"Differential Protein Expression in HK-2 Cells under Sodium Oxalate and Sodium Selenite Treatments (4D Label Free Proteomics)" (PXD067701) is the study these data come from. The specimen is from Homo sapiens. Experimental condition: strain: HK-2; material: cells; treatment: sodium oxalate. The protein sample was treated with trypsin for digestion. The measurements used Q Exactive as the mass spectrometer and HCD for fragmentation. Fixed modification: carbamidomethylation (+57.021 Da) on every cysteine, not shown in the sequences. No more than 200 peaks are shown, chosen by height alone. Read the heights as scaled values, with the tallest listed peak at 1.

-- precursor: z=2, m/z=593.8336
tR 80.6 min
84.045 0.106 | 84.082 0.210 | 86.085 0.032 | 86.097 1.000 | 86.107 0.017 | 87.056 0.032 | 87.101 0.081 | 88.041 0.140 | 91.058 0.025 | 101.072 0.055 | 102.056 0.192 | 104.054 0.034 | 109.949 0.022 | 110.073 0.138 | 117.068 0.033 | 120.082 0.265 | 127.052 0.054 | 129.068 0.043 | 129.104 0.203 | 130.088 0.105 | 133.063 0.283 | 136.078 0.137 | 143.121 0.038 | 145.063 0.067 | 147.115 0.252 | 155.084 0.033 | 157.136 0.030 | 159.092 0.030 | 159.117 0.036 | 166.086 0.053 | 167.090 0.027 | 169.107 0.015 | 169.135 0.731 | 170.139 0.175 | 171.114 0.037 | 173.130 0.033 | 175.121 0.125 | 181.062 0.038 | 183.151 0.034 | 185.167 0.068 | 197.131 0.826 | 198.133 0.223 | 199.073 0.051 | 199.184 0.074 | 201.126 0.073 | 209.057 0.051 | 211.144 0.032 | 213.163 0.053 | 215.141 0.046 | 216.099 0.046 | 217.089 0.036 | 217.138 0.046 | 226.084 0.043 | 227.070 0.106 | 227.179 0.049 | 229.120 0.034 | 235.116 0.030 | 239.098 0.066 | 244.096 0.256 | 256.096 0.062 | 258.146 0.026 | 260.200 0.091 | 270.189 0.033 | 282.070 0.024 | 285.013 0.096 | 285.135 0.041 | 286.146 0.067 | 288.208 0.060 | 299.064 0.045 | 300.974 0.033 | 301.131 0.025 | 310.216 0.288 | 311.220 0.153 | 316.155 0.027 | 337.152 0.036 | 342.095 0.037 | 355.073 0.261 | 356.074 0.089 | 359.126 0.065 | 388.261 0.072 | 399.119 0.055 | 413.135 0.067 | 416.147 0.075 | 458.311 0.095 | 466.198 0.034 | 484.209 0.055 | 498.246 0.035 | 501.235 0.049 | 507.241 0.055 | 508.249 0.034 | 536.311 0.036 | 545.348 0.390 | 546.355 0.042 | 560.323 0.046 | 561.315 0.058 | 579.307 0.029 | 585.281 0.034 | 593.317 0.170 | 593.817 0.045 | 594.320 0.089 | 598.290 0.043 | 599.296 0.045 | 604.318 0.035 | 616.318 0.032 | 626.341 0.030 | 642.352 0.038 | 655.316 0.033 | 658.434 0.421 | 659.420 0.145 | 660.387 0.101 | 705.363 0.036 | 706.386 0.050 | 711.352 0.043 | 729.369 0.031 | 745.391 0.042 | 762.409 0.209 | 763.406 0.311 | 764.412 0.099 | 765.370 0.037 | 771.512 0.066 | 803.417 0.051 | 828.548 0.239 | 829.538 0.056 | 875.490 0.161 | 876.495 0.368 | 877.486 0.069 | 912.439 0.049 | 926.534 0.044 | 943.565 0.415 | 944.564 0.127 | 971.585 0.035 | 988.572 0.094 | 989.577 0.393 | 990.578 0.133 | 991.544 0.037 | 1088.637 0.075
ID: DQDGLISGILR, very high
Mods: none
Chemical formula: C50H87N15O18
Monoisotopic mass: 1185.6354 Da
Organism: Homo sapiens
Precursor neutral mass: 1185.653 Da
Order not shown by the fragments: G8-I9
Matched peaks:
y1 175.121
y2 288.208
y4 458.311
y5 545.348
y6 658.434
y7 771.512
y8 828.548
y9 943.565
y10++ 536.311
b2 244.096
b3 359.126
b4 416.147
y9-NH3 926.534
b2-H2O 226.084
b2-NH3 227.070
b3-NH3 342.095
b4-NH3 399.119
b7-H2O 711.352
a1 88.041
a2 216.099
internal-ISG 258.146
internal-DGL 286.146
Imm-Q-NH3 84.045
Imm-L/I 86.097
Imm-Q 101.072
Imm-L/I isotope 87.101
y5 isotope 546.355
y9 isotope 944.564